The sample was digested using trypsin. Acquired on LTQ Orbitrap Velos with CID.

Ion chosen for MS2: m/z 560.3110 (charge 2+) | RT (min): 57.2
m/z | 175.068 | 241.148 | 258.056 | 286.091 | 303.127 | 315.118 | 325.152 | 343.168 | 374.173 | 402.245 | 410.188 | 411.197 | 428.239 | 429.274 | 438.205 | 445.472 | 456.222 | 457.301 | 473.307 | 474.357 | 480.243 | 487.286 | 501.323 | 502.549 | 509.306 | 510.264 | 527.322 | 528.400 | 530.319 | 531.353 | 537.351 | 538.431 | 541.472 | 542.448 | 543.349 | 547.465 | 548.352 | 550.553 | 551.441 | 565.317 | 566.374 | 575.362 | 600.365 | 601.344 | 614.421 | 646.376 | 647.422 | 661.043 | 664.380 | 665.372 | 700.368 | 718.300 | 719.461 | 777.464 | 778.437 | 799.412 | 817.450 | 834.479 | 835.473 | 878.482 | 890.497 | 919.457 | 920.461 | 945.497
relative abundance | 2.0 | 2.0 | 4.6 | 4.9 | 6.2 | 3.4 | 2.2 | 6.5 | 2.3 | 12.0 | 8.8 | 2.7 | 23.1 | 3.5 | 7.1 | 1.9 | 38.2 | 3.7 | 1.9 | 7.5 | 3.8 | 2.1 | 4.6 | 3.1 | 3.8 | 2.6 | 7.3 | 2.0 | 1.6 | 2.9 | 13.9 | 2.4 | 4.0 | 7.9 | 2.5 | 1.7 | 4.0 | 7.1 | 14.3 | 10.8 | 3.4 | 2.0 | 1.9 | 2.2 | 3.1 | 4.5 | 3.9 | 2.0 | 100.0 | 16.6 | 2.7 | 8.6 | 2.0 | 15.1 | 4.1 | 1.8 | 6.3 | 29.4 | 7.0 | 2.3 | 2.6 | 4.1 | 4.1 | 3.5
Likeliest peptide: N[+0.9840]GLGIVYVQR
Est. probability: 98%
Mods: deamidation on N1
Calculated mass: 1118.6084 Da
Error: -0.9 ppm
Precursor neutral mass: 1118.607 Da
Stretches of unproven order: N1-L3
Peaks accounted for:
y5: 664.380
y7: 834.479
y6: 777.464
y3: 402.245
y4: 565.317
y7 iso1: 835.473
b4: 343.168
b8: 817.450
b9: 945.497
b7-H2O: 700.368
b4-H2O: 325.152
b8-H2O: 799.412